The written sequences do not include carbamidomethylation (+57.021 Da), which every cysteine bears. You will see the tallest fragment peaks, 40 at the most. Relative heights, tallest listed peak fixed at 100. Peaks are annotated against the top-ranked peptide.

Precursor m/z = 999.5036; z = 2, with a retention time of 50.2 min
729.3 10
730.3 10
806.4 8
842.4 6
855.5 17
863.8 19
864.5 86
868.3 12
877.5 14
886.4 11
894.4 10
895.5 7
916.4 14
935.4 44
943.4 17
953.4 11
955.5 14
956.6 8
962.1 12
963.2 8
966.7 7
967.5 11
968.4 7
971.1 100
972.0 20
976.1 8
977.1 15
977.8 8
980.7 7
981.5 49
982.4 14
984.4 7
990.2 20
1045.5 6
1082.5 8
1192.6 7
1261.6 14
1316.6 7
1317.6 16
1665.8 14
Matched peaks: y6 (806.4), b8 (916.4), y7-H2O (935.4), y15 2+ (943.4), y7 (953.4), p-H2O 2+ (990.2), b9 (1045.5), y8 (1082.5), b10 (1192.6), b11-H2O (1261.6), b14 (1665.8)
Best candidate: LTFRDVAIEFSQEEWK 0.90
Mods: none | Calculated monoisotopic mass: 1996.9894 Da | Precursor error: +1.6 ppm | Precursor neutral mass: 1996.993 Da | Order not fixed by the main ion series: T2-I8, S11-E14, W15-K16

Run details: Recorded for this sample: run type: standard; material: synthetic tryptic peptide pool. Acquisition details: instrument Orbitrap Fusion ETD, fragmentation CID. Fragment tolerance: 0.5 m/z. The sample consists of synthetic peptides.